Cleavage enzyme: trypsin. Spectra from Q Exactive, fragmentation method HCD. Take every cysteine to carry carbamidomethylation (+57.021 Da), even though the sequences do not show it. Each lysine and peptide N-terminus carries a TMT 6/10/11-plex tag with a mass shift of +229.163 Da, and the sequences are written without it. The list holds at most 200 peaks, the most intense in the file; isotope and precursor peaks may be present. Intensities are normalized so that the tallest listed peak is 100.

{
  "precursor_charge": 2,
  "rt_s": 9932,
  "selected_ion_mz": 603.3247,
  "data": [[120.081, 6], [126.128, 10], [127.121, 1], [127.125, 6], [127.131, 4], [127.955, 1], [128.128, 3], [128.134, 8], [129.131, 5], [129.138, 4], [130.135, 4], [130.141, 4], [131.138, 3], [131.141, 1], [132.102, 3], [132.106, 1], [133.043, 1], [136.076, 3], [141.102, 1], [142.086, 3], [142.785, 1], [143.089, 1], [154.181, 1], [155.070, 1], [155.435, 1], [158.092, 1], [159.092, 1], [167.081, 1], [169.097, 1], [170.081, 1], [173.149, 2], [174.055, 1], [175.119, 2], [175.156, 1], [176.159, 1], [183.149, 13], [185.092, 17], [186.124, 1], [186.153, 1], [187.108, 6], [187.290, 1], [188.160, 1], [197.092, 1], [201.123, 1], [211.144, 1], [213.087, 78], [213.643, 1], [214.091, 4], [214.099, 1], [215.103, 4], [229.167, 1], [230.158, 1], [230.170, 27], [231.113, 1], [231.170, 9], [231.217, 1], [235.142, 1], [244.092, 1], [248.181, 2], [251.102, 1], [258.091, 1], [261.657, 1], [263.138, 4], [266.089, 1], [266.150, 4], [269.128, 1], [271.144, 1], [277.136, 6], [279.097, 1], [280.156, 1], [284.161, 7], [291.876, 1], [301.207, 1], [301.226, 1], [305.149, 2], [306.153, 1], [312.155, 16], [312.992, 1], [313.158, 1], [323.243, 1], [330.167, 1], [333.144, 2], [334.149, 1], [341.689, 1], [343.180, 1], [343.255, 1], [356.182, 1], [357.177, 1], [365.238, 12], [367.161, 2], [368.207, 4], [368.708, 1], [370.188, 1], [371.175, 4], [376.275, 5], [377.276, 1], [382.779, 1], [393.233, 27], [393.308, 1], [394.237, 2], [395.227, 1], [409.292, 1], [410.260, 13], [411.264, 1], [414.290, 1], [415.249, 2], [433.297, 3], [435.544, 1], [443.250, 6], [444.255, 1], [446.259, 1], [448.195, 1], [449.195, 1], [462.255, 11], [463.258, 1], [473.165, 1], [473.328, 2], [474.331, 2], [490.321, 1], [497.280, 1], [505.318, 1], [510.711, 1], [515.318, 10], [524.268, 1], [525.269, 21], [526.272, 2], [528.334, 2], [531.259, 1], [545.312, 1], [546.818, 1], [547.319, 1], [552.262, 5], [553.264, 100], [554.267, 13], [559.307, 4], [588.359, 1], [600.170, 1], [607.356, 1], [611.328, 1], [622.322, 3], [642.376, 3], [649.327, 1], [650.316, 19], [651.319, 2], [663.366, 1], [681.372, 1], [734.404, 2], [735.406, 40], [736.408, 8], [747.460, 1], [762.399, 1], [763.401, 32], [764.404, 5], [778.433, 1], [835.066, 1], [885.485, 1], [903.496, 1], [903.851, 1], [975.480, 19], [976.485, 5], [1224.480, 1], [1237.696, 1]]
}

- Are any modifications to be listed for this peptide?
  No reportable modification.

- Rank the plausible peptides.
  YCPIPDVL
How sure: very high

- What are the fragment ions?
  553.264 b2; 213.087 internal-PD; 735.406 a4; 763.401 b4; 230.170 whole tag; 393.233 b1; 525.269 a2; 975.480 b6; 650.316 b3; 185.092 internal-PD-CO; 312.155 internal-PDV; 183.149 internal-PI-CO; 554.267 b2 isotope; 365.238 a1; 126.128 tag reporter; 231.170 y2; 128.134 tag reporter; 736.408 a4 isotope; 443.250 y4; 127.125 tag reporter; 187.108 internal-DV-CO; 129.131 tag reporter; 764.404 b4 isotope; 976.485 b6 isotope; 127.131 tag reporter; 130.135 tag reporter; 215.103 internal-DV; 129.138 tag reporter; 371.175 internal-CPI; 214.091 internal-PD isotope; 130.141 tag reporter; 128.128 tag reporter; 136.076 imm(Y); 622.322 a3; 131.138 tag reporter; 132.102 y1; 394.237 b1 isotope; 526.272 a2 isotope; 651.319 b3 isotope; 258.091 internal-CP; 133.043 imm(C(cam)); 211.144 internal-PI; 444.255 y4 isotope; 313.158 internal-PDV isotope; 127.121 tag reporter; 131.141 tag reporter

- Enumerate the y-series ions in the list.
  y1, y2 and y4.